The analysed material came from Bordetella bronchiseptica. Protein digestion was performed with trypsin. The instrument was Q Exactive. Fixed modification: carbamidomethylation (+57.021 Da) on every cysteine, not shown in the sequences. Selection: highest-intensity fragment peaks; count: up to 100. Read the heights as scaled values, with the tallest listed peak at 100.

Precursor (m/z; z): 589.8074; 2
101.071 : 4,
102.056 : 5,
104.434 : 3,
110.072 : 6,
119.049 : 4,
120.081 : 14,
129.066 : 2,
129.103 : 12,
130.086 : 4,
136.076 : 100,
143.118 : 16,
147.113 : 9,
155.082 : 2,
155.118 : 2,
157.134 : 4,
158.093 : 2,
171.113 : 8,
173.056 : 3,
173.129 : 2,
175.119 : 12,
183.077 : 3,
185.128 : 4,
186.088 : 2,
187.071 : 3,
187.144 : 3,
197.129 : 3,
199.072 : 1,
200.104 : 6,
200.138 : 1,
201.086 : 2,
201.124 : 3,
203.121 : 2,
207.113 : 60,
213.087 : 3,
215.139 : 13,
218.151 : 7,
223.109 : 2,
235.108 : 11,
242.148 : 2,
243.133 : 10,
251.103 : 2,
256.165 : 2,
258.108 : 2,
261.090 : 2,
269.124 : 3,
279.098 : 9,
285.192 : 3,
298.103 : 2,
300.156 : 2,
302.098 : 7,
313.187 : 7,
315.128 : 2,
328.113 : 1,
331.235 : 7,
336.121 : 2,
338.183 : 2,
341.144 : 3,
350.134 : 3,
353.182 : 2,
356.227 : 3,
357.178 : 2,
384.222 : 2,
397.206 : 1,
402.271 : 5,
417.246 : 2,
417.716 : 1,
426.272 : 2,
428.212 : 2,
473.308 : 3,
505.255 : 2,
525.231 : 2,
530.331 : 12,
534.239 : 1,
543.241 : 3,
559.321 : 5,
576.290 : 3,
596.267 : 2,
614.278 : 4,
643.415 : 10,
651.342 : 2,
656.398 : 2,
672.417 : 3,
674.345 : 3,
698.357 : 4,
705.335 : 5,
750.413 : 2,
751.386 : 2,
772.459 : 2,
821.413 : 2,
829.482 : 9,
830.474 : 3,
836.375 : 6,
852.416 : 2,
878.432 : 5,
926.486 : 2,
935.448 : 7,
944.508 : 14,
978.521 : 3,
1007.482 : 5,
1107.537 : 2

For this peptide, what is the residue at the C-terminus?
That is lysine (K).

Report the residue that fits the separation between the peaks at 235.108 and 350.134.
gap=115.026; residue=aspartate (D); residue mass=115.027

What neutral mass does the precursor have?
(m/z − 1.00728) × 2 = 1177.600 Da.

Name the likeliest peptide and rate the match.
AYDGELGAALAK [firm, 99%]

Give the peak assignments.
101.071 int GA-CO, 102.056 imm. E, 129.066 int GA, 129.103 y1-H2O+, 130.086 y1-NH3+, 136.076 imm. Y, 143.118 int LG-CO, 147.113 y1+, 157.134 int AL-CO, 171.113 int LG, 173.056 int DG, 185.128 int AL, 187.071 int GE, 200.104 int GAA, 200.138 y2-H2O+, 201.124 y2-NH3+, 207.113 a2+, 215.139 int EL-CO, 218.151 y2+, 235.108 b2+, 242.148 int LGA, 243.133 int EL, 251.103 int YD-CO, 256.165 int AAL, 279.098 int YD, 300.156 int GEL, 302.098 int DGE, 313.187 int LGAA, 331.235 y3+, 336.121 int YDG, 350.134 b3+, 357.178 int GELG, 402.271 y4+, 473.308 y5+, 530.331 y6+, 643.415 y7+, 772.459 y8+, 829.482 y9+, 944.508 y10+

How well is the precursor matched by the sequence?
The m/z calculates to 589.8062, so the error is +2.0 ppm.

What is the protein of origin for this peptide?
TRAP transporter solute receptor, DctP family (L490_2456, A0ABR4RH31), residues 177 to 188.

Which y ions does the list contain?
y1, y2, y3, y4, y5, y6, y7, y8, y9 and y10.

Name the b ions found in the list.
b2 and b3.